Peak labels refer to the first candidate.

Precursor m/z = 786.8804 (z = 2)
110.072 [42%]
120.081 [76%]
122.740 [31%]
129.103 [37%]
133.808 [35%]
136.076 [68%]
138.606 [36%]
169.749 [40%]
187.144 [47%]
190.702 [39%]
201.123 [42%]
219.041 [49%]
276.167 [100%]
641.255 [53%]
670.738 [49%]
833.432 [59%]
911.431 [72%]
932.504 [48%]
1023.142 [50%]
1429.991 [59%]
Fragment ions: y2 +TR (276.167); y7 (833.432); y8 +V (932.504); b6 (641.255); imm. F (120.081); imm. Y (136.076)
Peptide call: ASGDYFVTVIEDTR [low, 60%] or anything else [low, 40%]
Observed mass: 1571.746 Da

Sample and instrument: The origin of the sample is Drosophila melanogaster. Sample details: strain: Schneider 2 (S2) cells; material: cultured cells; medium: Sf-900II serum-free medium. Protease: trypsin.